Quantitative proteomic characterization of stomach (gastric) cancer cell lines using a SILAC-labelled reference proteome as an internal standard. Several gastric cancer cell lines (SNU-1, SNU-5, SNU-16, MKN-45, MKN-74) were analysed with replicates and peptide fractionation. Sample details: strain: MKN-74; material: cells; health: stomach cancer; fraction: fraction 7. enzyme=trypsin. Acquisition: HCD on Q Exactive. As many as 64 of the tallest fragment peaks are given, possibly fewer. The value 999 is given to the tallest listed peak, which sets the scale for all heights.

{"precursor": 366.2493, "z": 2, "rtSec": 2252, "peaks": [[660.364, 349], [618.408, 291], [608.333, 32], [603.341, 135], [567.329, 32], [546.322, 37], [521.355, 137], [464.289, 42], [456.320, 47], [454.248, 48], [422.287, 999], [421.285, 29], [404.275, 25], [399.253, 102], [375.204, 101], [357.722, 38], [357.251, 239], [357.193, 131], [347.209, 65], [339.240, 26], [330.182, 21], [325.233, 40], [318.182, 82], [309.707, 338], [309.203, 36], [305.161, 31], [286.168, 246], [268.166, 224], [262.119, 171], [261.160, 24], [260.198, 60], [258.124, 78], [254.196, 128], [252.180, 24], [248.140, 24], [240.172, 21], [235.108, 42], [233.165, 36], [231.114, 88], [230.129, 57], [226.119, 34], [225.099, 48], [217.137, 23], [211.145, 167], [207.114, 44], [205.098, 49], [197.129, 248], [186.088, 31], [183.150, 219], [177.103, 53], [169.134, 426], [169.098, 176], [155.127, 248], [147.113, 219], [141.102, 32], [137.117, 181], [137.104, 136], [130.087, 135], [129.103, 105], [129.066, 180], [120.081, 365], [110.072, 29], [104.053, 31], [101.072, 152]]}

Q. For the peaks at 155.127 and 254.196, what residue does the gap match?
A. With a residue mass of 99.068, valine (V) matches the gap of 99.069.

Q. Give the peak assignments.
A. y1 at 155.127 | y2 at 254.196 | y3 at 325.233 | y4 at 422.287 | y5 at 521.355 | y6 at 618.408 | y6²⁺ at 309.707 | b2 at 211.145 | y1-H2O at 137.117 | y4-H2O at 404.275 | a2 at 183.150 | internal-VPA at 268.166 | internal-PVPAV at 464.289

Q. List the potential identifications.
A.
  LPVPAVK(+8.01) (99%)

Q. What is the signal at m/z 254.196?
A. m/z: 254.196 | Ion: y2 | Description: the last 2 residues (VK), charge 1+